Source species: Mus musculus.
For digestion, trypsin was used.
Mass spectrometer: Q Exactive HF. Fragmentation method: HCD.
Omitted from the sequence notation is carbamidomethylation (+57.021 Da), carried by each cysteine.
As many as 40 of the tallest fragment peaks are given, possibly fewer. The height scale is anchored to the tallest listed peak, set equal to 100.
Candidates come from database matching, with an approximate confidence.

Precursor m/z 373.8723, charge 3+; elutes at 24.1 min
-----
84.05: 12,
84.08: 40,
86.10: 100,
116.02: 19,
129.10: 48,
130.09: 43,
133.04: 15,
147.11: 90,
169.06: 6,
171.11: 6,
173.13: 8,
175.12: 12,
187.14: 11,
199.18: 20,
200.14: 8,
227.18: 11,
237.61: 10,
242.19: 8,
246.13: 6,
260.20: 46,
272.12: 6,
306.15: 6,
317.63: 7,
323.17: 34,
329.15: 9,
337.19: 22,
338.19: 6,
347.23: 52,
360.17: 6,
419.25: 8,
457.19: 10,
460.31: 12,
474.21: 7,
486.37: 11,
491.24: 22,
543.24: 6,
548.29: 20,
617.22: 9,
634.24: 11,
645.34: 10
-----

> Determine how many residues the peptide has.
A total of 9 residues.

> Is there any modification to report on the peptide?
None.

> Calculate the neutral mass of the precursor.
1118.595 Da. Working: subtract the proton mass 1.00728 from the m/z, then multiply by 3.

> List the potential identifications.
KACNCLLLK, firm

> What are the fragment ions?
147.11: y1 | 260.20: y2 | 187.14: y3++ | 486.37: y4 | 200.14: b2 | 360.17: b3 | 474.21: b4 | 237.61: b4++ | 634.24: b5 | 317.63: b5++ | 129.10: y1-H2O | 130.09: y1-NH3 | 242.19: y2-H2O | 457.19: b4-NH3 | 617.22: b5-NH3 | 199.18: LL-CO internal | 227.18: LL internal | 84.08: Imm-K-NH3 | 86.10: Imm-L/I | 133.04: Imm-C(cam)